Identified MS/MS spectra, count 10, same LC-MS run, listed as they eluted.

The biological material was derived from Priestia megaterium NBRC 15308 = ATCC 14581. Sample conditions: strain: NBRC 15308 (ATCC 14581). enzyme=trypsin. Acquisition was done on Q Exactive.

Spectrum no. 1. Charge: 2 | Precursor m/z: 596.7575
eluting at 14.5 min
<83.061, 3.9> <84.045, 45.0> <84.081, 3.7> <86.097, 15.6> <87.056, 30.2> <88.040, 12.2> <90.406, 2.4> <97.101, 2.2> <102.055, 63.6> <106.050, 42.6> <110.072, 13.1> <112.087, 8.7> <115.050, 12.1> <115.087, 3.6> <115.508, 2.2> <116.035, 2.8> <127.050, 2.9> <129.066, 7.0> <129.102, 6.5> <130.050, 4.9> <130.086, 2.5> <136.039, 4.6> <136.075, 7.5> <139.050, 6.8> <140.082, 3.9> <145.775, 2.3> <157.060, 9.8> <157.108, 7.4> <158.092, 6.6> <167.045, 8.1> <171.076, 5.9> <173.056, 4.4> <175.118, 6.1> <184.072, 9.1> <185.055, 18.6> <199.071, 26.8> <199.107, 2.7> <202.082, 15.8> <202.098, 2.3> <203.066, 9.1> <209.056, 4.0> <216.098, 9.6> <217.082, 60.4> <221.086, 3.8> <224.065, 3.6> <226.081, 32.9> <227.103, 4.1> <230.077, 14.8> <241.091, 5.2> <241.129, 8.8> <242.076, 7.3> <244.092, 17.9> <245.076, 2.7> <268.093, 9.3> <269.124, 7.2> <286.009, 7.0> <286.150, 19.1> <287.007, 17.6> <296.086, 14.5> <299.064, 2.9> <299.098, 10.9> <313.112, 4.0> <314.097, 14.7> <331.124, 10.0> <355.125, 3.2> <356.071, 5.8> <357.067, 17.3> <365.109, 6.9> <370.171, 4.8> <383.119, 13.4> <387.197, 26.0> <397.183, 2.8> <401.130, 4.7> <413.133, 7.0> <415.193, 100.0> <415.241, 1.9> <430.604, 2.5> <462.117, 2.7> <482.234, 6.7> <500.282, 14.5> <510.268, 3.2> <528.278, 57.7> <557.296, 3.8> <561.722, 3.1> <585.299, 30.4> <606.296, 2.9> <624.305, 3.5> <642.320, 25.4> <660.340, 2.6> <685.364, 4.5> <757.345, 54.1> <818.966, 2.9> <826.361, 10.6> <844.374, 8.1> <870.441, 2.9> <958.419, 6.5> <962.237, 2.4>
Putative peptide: REEIGGDSNES
Match confidence: 99%
Labelled peaks: 84.045: immonium E-18; 86.097: immonium L/I; 87.056: immonium N; 88.040: y(1)-18; 102.055: immonium E; 106.050: y(1); 112.087: immonium R-17; 115.050: int GG; 173.056: int GD; 184.072: int SN-18; 185.055: int DS-18; 202.082: int SN; 203.066: int DS; 216.098: int NE-28; 217.082: y(2)-18; 226.081: int NE-18; 230.077: int GGD; 244.092: int NE; 269.124: b(2)-17; 286.150: b(2); 331.124: y(3)-18; 370.171: b(7)-18^2+; 387.197: a(3); 397.183: b(3)-18; 415.193: b(3); 500.282: a(4); 510.268: b(4)-18; 528.278: b(4); 585.299: b(5); 624.305: b(6)-18; 642.320: b(6); 757.345: b(7); 826.361: b(8)-18; 844.374: b(8); 958.419: b(9)

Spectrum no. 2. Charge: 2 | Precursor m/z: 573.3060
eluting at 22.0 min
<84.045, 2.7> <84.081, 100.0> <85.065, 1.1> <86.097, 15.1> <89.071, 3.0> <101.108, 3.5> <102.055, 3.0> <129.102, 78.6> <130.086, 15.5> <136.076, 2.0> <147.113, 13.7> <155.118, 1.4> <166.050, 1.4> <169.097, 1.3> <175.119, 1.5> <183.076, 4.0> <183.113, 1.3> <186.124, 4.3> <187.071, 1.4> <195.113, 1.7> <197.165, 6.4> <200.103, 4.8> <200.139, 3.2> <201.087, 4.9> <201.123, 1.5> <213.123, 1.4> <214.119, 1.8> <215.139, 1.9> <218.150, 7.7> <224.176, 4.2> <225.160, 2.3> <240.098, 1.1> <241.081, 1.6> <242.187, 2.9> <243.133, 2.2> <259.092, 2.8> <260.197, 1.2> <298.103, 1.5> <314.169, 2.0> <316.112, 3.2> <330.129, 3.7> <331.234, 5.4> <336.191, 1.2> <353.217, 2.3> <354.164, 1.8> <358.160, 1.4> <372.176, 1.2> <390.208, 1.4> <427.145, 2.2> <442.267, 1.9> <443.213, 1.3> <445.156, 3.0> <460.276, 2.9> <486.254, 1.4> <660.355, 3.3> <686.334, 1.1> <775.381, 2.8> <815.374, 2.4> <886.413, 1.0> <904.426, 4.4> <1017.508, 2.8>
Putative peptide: KLEDAEELAK
Match confidence: 99%
Labelled peaks: 84.045: immonium E-18; 84.081: immonium K-17; 86.097: immonium L/I; 101.108: a(1); 102.055: immonium E; 129.102: y(1)-18; 130.086: y(1)-17; 147.113: y(1); 200.139: y(2)-18; 201.123: y(2)-17; 218.150: y(2); 224.176: b(2)-18; 225.160: b(2)-17; 242.187: b(2); 298.103: int EDA-18; 314.169: int ELA; 316.112: int EDA; 330.129: int AEE; 331.234: y(3); 353.217: b(3)-18; 354.164: int EEL-18; 358.160: int LED; 372.176: int EEL; 442.267: y(4)-18; 443.213: int AEEL; 445.156: int EDAE; 460.276: y(4); 486.254: b(4); 660.355: y(6); 686.334: b(6); 775.381: y(7); 815.374: b(7); 886.413: y(8)-18; 904.426: y(8); 1017.508: y(9)

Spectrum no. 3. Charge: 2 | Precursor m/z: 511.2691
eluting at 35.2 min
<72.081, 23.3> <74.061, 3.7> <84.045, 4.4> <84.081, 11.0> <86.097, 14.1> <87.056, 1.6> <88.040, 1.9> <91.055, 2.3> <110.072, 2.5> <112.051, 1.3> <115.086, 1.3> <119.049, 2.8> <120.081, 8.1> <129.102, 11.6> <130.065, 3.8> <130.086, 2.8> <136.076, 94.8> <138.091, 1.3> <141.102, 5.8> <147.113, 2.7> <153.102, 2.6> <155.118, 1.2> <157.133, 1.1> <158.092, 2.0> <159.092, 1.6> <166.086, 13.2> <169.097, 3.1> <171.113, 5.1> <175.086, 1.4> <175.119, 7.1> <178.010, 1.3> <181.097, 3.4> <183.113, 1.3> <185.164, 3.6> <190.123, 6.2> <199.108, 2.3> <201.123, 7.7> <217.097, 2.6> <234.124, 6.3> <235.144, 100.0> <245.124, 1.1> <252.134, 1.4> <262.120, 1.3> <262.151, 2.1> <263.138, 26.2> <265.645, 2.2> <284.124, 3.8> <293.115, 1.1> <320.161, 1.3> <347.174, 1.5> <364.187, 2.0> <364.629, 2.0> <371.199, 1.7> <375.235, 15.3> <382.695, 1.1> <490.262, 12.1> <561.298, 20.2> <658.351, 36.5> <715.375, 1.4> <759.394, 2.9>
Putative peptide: YVTPADLSR
Match confidence: 99%
Labelled peaks: 72.081: immonium V; 74.061: immonium T; 86.097: immonium L/I; 88.040: immonium D; 136.076: immonium Y; 141.102: int PA-28; 158.092: y(1)-17; 169.097: int PA; 171.113: int TP-28; 175.119: y(1); 181.097: int TP-18; 183.113: int VT-18; 199.108: int TP; 201.123: int VT; 235.144: a(2); 262.151: y(2); 263.138: b(2); 284.124: int PAD; 364.187: b(3); 371.199: y(7)-18^2+; 375.235: y(3); 490.262: y(4); 561.298: y(5); 658.351: y(6); 759.394: y(7)

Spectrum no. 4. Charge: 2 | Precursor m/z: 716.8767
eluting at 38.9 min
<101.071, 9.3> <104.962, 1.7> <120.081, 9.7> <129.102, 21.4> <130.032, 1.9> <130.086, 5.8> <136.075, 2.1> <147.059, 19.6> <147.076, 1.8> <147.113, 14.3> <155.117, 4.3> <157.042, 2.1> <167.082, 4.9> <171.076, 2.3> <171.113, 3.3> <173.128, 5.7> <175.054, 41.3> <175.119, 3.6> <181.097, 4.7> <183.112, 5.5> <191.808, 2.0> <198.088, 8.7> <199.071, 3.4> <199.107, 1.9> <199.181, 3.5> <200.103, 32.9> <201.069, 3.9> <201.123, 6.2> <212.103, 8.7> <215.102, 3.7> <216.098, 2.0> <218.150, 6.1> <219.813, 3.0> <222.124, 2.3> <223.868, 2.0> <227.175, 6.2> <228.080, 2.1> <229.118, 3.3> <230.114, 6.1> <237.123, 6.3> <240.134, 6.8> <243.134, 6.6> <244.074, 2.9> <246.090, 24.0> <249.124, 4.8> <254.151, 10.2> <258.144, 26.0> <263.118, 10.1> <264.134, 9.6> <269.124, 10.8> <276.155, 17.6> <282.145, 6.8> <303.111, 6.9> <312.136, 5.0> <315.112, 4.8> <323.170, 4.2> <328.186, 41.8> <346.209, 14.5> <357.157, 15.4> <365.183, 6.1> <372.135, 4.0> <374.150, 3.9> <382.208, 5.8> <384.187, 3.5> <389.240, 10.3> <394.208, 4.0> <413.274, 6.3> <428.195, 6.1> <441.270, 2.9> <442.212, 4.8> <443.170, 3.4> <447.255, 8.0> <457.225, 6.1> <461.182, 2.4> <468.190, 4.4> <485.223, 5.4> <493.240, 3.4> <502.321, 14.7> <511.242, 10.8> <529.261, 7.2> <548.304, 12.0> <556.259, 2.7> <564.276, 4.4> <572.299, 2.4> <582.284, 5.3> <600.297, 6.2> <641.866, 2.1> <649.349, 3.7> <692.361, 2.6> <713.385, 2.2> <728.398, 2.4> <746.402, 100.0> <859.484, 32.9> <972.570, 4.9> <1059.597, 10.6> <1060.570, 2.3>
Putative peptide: ACAQSIIPTTTGAAK
Match confidence: 99%
Labelled peaks: 101.071: immonium Q; 129.102: y(1)-18; 130.086: y(1)-17; 147.059: a(2); 147.113: y(1); 157.042: b(2)-18; 175.054: b(2); 200.103: int GAA; 201.123: y(2)-17; 212.103: int TGA-18; 218.150: y(2); 228.080: b(3)-18; 230.114: int TGA; 246.090: b(3); 303.111: int CAQ; 346.209: y(4); 374.150: b(4); 443.170: b(5)-18; 447.255: y(5); 461.182: b(5); 529.261: int PTTTGA; 548.304: y(6); 556.259: b(6)-18; 649.349: y(7); 728.398: y(8)-18; 746.402: y(8); 859.484: y(9); 972.570: y(10); 1059.597: y(11)

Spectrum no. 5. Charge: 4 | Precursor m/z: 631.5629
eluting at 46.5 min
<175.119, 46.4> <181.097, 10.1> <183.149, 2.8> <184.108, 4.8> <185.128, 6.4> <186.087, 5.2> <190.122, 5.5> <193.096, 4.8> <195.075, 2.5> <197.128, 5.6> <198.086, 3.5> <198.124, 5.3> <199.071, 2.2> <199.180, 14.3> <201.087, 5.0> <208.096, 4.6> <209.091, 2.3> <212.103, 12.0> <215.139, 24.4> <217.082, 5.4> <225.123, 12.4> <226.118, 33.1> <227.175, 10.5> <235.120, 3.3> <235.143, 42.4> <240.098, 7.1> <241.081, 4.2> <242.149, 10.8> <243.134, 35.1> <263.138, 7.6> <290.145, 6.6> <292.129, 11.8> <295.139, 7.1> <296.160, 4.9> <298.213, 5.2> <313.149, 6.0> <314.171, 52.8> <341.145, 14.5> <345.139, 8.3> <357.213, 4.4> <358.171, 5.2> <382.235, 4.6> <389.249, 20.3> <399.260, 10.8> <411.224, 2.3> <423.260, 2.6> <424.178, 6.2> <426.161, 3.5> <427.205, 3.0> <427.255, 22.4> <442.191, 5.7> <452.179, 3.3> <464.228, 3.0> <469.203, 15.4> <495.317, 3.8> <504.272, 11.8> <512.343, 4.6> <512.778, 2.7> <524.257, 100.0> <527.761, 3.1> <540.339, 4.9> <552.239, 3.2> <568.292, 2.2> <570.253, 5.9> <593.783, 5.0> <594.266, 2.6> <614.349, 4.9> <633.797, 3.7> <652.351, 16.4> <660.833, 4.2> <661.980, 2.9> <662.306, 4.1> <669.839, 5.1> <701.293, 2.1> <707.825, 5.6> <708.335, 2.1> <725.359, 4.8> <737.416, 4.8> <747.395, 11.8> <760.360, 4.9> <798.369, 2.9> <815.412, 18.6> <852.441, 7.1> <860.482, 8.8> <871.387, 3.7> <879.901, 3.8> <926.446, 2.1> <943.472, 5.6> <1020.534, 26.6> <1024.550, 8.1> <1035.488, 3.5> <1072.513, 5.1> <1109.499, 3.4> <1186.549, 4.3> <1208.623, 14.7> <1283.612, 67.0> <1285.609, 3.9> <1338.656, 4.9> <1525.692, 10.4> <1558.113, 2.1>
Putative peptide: IEALLPQSEQMPNEQYKPHDR
Match confidence: 99%
Labelled peaks: 175.119: y(1); 184.108: int PN-28; 185.128: int AL; 198.124: int PQ-28; 199.071: int SE-18; 199.180: int LL-28; 201.087: int EA; 212.103: int PN; 215.139: a(2); 217.082: int SE; 225.123: b(2)-18; 226.118: int PQ; 227.175: int LL; 235.120: int PH; 243.134: b(2); 290.145: y(2); 292.129: int QY; 295.139: int PQS-18; 296.160: b(3)-18; 298.213: int ALL; 313.149: int PQS; 314.171: b(3); 341.145: int PNE; 345.139: int QSE; 399.260: a(4); 427.205: y(3); 427.255: b(4); 442.191: int PQSE; 469.203: int PNEQ; 512.343: a(5); 524.257: y(4); 527.761: y(8)-18^2+; 540.339: b(5); 570.253: int PQSEQ; 593.783: y(9)^2+; 633.797: y(10)-17^2+; 652.351: y(5); 701.293: int PQSEQM; 707.825: y(11)^2+; 760.360: int PNEQYK; 815.412: y(6); 871.387: y(14)-17^2+; 879.901: y(14)^2+; 926.446: y(7)-17; 943.472: y(7); 1072.513: y(8); 1186.549: y(9); 1283.612: y(10); 1525.692: y(12)-17
Another precursor seems to contribute: YVYQEGQYLDKDTIR, charge 3, m/z 630.98; its peaks: 263.138: b(2); 389.249: y(3); 747.395: y(6); 860.482: y(7); 1208.623: y(10)

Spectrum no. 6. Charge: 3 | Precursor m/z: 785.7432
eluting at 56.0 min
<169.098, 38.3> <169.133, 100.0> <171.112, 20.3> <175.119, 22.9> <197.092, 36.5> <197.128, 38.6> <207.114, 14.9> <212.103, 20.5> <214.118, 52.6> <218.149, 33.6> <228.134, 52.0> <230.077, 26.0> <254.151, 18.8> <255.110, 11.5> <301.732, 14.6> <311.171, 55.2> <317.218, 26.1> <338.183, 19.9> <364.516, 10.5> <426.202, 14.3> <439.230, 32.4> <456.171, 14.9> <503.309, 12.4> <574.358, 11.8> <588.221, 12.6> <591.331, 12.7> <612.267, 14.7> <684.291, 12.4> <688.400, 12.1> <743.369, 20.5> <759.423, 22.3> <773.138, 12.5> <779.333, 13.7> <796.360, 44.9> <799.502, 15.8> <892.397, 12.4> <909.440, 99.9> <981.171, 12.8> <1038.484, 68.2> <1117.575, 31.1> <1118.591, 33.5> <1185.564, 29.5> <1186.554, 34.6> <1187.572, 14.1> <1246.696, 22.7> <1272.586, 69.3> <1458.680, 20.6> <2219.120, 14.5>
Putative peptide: VNPVNDADTAIKGTAEANASVVAK
Match confidence: 90%
Labelled peaks: 197.092: b(2)-17; 214.118: b(2); 218.149: y(2); 311.171: b(3); 317.218: y(3); 426.202: int PVND; 574.358: y(6); 688.400: y(7); 1117.575: y(12)

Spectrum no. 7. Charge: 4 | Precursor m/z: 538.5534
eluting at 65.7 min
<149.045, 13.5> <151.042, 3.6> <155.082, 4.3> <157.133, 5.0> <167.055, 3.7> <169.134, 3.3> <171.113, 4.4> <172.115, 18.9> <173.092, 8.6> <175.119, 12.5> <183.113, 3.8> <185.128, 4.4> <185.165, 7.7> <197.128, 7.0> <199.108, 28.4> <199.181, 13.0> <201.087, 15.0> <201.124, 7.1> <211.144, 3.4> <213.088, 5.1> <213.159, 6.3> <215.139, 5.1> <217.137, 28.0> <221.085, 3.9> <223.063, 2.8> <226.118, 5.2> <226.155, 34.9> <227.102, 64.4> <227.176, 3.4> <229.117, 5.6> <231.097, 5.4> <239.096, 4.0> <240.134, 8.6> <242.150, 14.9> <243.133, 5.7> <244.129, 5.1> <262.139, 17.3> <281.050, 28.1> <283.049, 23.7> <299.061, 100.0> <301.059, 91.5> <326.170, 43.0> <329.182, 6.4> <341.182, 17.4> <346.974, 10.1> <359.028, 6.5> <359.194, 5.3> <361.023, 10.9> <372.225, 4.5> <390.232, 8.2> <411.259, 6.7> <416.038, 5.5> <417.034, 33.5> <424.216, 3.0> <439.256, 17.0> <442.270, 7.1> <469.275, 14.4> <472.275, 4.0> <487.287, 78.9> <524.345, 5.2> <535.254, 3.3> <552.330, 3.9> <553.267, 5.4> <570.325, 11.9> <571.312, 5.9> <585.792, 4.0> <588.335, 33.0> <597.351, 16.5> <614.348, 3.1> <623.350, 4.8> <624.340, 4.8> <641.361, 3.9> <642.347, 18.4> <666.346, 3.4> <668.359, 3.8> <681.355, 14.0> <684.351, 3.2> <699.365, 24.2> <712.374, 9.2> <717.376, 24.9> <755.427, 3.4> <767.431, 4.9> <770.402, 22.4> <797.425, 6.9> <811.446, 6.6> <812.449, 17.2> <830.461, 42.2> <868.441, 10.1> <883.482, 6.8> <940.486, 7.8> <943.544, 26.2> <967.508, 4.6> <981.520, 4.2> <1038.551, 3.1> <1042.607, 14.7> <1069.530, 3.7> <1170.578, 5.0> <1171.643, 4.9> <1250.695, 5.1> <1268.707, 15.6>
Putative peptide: AGLAEKAELPEVLLETPKDK
Match confidence: 99%
Labelled peaks: 242.150: b(3); 244.129: y(2)-18; 262.139: y(2); 326.170: int PEV; 329.182: int AEK; 341.182: int PKD; 359.194: y(6)^2+; 372.225: y(3)-18; 390.232: y(3); 424.216: b(5)-18; 439.256: int LPEV; 469.275: y(4)-18; 472.275: y(8)^2+; 487.287: y(4); 570.325: b(6); 571.312: y(5)-17; 588.335: y(5); 623.350: b(7)-18; 624.340: b(7)-17; 641.361: b(7); 699.365: y(6)-18; 717.376: y(6); 770.402: b(8); 812.449: y(7)-18; 830.461: y(7); 883.482: b(9); 943.544: y(8); 1042.607: y(9); 1171.643: y(10); 1250.695: y(11)-18; 1268.707: y(11)
Another precursor seems to contribute: MIAETEEVDFFKR, charge 3, m/z 538.93; its peaks: 175.119: y(1); 597.351: y(4); 712.374: y(5); 811.446: y(6); 940.486: y(7); 1069.530: y(8); 1170.578: y(9)

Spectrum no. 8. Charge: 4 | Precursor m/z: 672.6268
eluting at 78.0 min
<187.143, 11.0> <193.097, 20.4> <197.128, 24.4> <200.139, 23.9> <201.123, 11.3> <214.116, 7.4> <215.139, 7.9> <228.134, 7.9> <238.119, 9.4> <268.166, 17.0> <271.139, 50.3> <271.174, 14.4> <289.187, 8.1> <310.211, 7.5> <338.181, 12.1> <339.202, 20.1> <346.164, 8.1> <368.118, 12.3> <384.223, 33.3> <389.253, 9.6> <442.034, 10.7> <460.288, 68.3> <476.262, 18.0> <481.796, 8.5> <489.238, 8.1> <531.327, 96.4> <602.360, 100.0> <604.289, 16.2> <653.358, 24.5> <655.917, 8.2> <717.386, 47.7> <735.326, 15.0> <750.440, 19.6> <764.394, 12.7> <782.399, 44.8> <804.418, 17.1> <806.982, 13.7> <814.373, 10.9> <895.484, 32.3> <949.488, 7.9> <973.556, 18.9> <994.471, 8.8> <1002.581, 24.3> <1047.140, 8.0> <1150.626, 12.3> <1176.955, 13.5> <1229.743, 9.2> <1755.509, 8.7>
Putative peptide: GVNILIDKHIPVAAGLAGGSSDAAATLR
Match confidence: 90%
Labelled peaks: 187.143: int TL-28; 197.128: int PV; 200.139: int NI-28; 214.116: int VN; 215.139: int TL; 228.134: int NI; 268.166: int PVA; 271.139: b(3); 271.174: y(2)-17; 310.211: int IPV; 339.202: int PVAA; 384.223: b(4); 389.253: y(3); 460.288: y(4); 531.327: y(5); 602.360: y(6); 717.386: y(7); 804.418: y(8)

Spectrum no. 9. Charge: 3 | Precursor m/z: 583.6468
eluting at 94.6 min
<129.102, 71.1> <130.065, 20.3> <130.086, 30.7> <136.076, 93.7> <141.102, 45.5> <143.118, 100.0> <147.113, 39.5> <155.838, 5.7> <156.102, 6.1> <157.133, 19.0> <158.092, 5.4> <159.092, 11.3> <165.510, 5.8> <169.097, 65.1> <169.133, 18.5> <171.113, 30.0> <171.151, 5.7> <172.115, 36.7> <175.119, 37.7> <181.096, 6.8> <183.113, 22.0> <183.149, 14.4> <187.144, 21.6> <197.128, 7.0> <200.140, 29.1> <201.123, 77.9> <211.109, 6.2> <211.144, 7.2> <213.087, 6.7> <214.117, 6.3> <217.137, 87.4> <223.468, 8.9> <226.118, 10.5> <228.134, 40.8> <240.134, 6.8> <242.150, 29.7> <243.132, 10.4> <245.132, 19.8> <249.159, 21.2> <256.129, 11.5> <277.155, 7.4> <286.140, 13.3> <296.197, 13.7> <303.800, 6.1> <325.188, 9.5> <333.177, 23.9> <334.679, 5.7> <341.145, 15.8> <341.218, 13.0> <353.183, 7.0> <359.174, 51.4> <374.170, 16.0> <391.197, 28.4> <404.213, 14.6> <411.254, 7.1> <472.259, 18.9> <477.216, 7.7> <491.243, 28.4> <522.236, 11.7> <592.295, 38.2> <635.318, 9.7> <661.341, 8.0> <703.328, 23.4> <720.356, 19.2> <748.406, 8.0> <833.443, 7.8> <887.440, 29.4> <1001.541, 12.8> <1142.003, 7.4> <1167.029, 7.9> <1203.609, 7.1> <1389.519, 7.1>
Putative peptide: MINIYIPALQTSAGEK
Match confidence: 99%
Labelled peaks: 129.102: y(1)-18; 130.086: y(1)-17; 136.076: immonium Y; 147.113: y(1); 217.137: a(2); 245.132: b(2); 333.177: y(3); 341.218: int INI; 359.174: b(3); 391.197: int NIY; 404.213: y(4); 472.259: b(4); 491.243: y(5); 592.295: y(6); 635.318: b(5); 703.328: y(7)-17; 720.356: y(7); 748.406: b(6); 833.443: y(8); 887.440: y(9)-17

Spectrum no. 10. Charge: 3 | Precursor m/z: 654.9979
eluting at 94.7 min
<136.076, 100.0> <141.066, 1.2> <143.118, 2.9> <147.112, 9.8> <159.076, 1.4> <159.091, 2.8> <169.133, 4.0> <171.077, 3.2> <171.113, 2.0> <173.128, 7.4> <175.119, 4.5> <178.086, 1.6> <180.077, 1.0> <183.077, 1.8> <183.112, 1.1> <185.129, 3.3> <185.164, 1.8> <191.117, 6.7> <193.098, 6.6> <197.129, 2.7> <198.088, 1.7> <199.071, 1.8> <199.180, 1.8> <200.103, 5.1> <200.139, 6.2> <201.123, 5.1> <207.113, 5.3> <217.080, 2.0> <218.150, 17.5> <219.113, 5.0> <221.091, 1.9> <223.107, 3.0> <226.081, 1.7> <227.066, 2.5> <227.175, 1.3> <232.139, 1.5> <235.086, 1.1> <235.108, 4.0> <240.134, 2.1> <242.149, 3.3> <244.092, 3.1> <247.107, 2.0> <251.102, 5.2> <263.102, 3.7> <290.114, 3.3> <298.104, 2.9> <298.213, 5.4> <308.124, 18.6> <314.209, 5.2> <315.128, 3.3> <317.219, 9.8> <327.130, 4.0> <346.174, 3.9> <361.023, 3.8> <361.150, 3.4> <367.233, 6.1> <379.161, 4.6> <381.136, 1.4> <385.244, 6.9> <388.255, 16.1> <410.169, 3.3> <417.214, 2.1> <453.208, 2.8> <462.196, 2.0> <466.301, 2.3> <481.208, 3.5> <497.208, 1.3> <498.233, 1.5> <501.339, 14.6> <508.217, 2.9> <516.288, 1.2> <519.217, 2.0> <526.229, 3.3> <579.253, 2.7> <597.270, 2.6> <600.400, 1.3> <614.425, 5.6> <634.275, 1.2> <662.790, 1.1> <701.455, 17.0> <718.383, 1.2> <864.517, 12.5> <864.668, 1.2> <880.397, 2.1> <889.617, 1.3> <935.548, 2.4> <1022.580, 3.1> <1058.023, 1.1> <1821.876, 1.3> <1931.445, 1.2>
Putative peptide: SGYAFAQDTSAYSLIAVAK
Match confidence: 99%
Labelled peaks: 136.076: immonium Y; 141.066: int SA-18; 143.118: int AV-28; 147.112: y(1); 159.076: int SA; 171.113: int AV; 185.129: int IA; 191.117: int AF-28; 193.098: int GY-28; 199.071: int DT-18; 199.180: int LI-28; 200.103: int AQ; 200.139: y(2)-18; 201.123: y(2)-17; 207.113: int YA-28; 217.080: int DT; 218.150: y(2); 219.113: int AF; 221.091: int GY; 223.107: int YS-28; 227.175: int LI; 235.108: int YA; 242.149: int AVA; 244.092: int QD; 251.102: int YS; 290.114: b(3)-18; 298.213: int LIA; 308.124: b(3); 314.209: int SLI; 315.128: int AQD; 317.219: y(3); 361.150: b(4)-18; 379.161: b(4); 385.244: int SLIA; 388.255: y(4); 462.196: int FAQD; 498.233: a(5); 501.339: y(5); 508.217: b(5)-18; 526.229: b(5); 579.253: b(6)-18; 597.270: b(6); 614.425: y(6); 701.455: y(7); 864.517: y(8); 935.548: y(9); 1022.580: y(10)